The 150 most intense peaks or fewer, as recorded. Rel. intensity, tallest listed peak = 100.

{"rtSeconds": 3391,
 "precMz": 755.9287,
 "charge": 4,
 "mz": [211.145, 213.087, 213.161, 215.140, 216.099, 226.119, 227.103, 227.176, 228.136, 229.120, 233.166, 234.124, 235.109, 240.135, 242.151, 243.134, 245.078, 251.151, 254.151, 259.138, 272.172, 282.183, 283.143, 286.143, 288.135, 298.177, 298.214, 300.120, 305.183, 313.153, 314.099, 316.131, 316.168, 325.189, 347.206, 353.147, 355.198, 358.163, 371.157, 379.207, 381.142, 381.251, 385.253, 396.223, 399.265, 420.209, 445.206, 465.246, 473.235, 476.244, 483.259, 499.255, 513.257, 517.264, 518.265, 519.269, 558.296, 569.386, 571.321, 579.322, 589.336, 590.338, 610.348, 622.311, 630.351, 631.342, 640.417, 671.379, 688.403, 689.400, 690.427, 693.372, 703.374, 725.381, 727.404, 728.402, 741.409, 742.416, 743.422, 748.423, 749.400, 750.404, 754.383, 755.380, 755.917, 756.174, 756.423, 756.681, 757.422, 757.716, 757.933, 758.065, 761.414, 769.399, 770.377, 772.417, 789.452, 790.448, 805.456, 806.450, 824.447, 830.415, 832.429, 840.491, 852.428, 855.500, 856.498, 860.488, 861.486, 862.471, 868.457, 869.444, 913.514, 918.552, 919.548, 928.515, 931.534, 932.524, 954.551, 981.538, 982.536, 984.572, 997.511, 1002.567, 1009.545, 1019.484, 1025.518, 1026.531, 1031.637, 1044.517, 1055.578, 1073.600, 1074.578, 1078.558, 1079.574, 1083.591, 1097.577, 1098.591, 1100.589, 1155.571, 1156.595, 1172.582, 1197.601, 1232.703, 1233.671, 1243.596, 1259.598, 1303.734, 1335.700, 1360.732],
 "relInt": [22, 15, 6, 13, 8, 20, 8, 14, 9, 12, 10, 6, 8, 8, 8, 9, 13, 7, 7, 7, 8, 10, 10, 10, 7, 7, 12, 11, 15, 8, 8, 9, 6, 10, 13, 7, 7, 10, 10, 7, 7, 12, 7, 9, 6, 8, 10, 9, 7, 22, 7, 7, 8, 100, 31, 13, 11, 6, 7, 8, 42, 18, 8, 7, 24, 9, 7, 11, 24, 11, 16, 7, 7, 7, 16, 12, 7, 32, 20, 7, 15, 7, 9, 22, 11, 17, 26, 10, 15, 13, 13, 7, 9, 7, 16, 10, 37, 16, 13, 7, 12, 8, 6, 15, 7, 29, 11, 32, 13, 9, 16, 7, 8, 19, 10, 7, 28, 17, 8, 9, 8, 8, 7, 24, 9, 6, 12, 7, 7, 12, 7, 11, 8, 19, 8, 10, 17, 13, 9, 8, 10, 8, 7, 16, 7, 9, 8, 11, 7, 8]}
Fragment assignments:
305.183  y3
420.209  y4
517.264  y5
259.138  y5++
630.351  y6
1100.589  y10
1360.732  y12
749.400  y13++
1083.591  y20++
298.214  b3
385.253  b4
742.416  b7
855.500  b8
499.255  y5-H2O
610.348  b6-NH3
725.381  b7-NH3
1009.545  b19-H2O++
1074.578  b20-NH3++
300.120  int PDS
358.163  int IDE
371.157  int PDSA
399.265  int ILAT
445.206  int SNKD
518.265  y5 13C
519.269  y5 13C2
743.422  b7 13C
856.498  b8 13C
Best candidate: AIISNKDILATNGVIHFIDELLIPDSAK
Certainty: 0.90
PTMs: none
Theoretical neutral mass: 3019.6594 Da
Error: +8.7 ppm
Explained intensity: 24%
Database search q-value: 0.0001

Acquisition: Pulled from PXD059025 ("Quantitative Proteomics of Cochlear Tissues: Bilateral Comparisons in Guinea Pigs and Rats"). The study's record names Rattus norvegicus and Cavia porcellus. The sample: run type: fraction series; material: cochlea (whole tissue); health: healthy; extract: SDS-PAGE in-gel trypsin digest; fraction: gel slice 4. Digestion enzyme: trypsin. For these measurements the instrument was Q Exactive and fragmentation was done by HCD.